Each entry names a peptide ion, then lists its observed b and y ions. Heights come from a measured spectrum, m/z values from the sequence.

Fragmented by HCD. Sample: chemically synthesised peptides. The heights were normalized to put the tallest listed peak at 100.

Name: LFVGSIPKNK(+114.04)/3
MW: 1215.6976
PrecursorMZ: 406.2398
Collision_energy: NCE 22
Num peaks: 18
252.150 3 y3++
261.160 45 b2
300.677 23 y4++
357.219 8 y5++
360.228 3 b3
375.199 5 y2
400.735 4 y6++
421.760 15 b8++
429.246 7 y7++
478.782 24 b9++
503.294 3 y3
504.282 10 b5
600.346 100 y4
713.430 4 y5
714.419 2 b7
800.462 7 y6
842.513 4 b8
857.484 16 y7

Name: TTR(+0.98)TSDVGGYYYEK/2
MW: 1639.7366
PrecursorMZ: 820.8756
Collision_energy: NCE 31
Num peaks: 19
147.113 11 y1
203.103 40 b2
276.155 15 y2
360.188 14 b3
439.219 30 y3
461.235 5 b4
602.282 29 y4
641.285 2 y11++
663.294 3 b6
683.302 1 b12++
719.828 1 y12++
765.345 9 y5
822.367 18 y6
879.388 100 y7
978.457 40 y8
1093.484 29 y9
1180.516 56 y10
1281.563 72 y11
1438.649 1 y12

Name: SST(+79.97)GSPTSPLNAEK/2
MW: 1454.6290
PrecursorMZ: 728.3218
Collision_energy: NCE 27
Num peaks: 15
147.113 5 y1
175.071 4 b2
276.155 3 y2
347.193 2 y3
356.085 3 b3
413.107 2 b4
461.235 4 y4
478.756 13 y9++
500.139 16 b5
671.372 16 y6
758.404 12 y7
859.452 5 y8
956.505 100 y9
1043.537 6 y10
1100.558 10 y11

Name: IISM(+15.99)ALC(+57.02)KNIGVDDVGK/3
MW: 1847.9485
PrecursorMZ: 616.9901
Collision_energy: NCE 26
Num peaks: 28
147.113 2 y1
204.134 5 y2
227.175 18 b2
303.203 7 y3
314.207 2 b3
401.719 1 y8++
418.230 3 y4
467.248 2 b8++
522.788 2 y10++
524.270 11 b9++
532.280 3 b5
533.257 6 y5
580.812 5 b10++
602.803 5 y11++
609.323 1 b11++
632.325 4 y6
645.364 2 b6
659.345 4 y12++
689.346 43 y7
694.864 9 y13++
768.381 5 y14++
802.430 5 y8
805.395 2 b7
811.897 100 y15++
868.440 16 y16++
916.473 4 y9
933.490 3 b8
1047.533 6 b9

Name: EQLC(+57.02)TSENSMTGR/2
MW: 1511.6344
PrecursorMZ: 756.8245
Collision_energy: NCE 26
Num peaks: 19
175.119 3 y1
232.140 17 y2
258.108 53 b2
333.188 24 y3
371.193 18 b3
464.229 11 y4
531.223 6 b4
551.261 18 y5
571.732 18 y10++
628.274 22 y11++
632.271 1 b5
665.304 27 y6
692.303 2 y12++
794.346 28 y7
848.345 2 b7
881.378 74 y8
982.426 99 y9
1142.457 100 y10
1255.541 67 y11

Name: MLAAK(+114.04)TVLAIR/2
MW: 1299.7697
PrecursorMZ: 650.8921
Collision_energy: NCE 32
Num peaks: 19
175.119 28 y1
245.132 46 b2
288.203 12 y2
316.169 31 b3
359.240 25 y3
387.206 6 b4
457.793 24 y7++
472.324 26 y4
493.311 17 y8++
528.830 23 y9++
571.393 27 y5
585.372 8 y10++
629.344 7 b5
672.440 100 y6
914.578 54 y7
942.544 4 b8
985.615 60 y8
1056.652 95 y9
1169.736 8 y10

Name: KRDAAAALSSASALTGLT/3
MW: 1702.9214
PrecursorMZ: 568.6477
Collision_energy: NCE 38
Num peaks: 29
120.066 100 y1
233.150 17 y2
271.656 4 b5++
285.203 2 b2
290.171 2 y3
307.174 13 b6++
342.693 25 b7++
391.219 4 y4
399.235 25 b8++
400.230 5 b3
442.751 20 b9++
471.267 7 b4
486.267 17 b10++
521.786 26 b11++
542.305 16 b5
565.302 40 b12++
600.820 46 b13++
613.342 38 b6
657.362 11 b14++
684.379 65 b7
707.886 3 b15++
736.397 9 b16++
788.420 2 y17++
797.463 31 b8
884.495 10 b9
971.527 4 b10
1042.564 8 b11
1129.596 5 b12
1200.633 12 b13

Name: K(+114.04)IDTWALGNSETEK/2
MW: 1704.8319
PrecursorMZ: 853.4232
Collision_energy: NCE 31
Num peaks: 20
147.113 9 y1
276.155 8 y2
356.229 28 b2
377.203 23 y3
471.256 30 b3
506.246 7 y4
572.304 15 b4
593.278 19 y5
707.321 13 y6
758.383 23 b5
764.342 90 y7
829.420 21 b6
877.426 65 y8
942.504 21 b7
948.463 95 y9
999.526 4 b8
1134.543 46 y10
1235.590 45 y11
1350.617 100 y12
1463.701 13 y13

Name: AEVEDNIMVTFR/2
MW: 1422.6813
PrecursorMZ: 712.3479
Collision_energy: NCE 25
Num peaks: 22
175.119 7 y1
201.087 70 b2
300.155 29 b3
322.187 14 y2
423.235 65 y3
429.198 12 b4
522.303 37 y4
544.225 7 b5
562.774 3 y9++
612.308 31 y10++
653.344 100 y5
658.268 7 b6
676.829 2 y11++
766.428 26 y6
771.352 21 b7
880.471 28 y7
902.392 7 b8
995.498 60 y8
1001.461 7 b9
1102.509 2 b10
1124.541 73 y9
1223.609 33 y10

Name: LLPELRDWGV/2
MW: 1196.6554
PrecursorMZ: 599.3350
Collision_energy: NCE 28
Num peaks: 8
175.108 2 y2
227.175 7 b2
486.251 100 y8++
542.793 2 y9++
632.315 2 y5
745.399 8 y6
874.442 6 y7
971.495 37 y8

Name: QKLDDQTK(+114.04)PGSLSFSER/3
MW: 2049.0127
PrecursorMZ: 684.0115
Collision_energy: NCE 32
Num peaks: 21
175.119 6 y1
257.161 1 b2
370.245 2 b3
391.194 2 y3
485.272 1 b4
490.246 18 y9++
536.275 2 b8++
538.262 6 y4
600.299 2 b5
611.315 4 y10++
625.294 17 y5
728.357 4 b6
738.378 7 y6
825.410 11 y7
829.405 9 b7
830.420 3 b14++
882.432 19 y8
961.484 9 y16++
979.484 100 y9
1071.543 1 b8
1221.622 2 y10